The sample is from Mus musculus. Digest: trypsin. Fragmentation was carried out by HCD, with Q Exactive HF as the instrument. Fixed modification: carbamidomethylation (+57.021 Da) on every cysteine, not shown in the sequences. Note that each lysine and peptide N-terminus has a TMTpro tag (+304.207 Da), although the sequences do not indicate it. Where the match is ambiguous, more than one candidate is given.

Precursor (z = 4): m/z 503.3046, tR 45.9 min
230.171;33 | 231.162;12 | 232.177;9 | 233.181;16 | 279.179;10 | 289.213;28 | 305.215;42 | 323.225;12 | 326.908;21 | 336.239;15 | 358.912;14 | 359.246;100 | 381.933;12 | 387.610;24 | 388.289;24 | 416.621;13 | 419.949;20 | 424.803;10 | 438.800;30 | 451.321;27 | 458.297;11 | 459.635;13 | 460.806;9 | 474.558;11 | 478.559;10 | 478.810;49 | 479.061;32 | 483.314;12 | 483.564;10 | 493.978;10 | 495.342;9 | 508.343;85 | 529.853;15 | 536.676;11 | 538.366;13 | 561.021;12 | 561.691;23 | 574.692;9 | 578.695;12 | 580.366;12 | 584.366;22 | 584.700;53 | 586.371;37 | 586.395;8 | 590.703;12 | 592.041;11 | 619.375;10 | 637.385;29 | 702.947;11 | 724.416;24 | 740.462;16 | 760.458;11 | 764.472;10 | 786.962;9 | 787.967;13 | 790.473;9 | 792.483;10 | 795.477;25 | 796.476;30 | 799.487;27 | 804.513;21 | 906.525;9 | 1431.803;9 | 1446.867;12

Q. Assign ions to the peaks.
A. 451.321 y1 +K; 508.343 y2 +G; 637.385 y3 +E; 724.416 y4 +S; 231.162 b1++ +R; 336.239 b3+++ +KL; 619.375 y3-H2O; 906.525 y6-H3PO4; 438.800 b2-NH3++; 495.342 b3-NH3++; 538.366 b4-H3PO4++; 702.947 b7-H3PO4++; 478.810 prec-H3PO4++++; 305.215 cleaved tag; 479.061 prec-H3PO4++++ iso1

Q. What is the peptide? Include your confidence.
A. RKLS[+79.9663]LSEGK
ID confidence: 99%

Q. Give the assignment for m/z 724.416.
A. The m/z 724.416 peak is y4, meaning the last 4 residues (SEGK), charge 1+.

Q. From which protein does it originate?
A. Cytokine-like nuclear factor N-PAC (Glyr1, Q922P9), residues 127 to 135.

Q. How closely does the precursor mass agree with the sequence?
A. Error in ppm: +1.8 (calculated m/z 503.3037).

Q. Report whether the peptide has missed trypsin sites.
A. 2 altogether: after R1 and K2.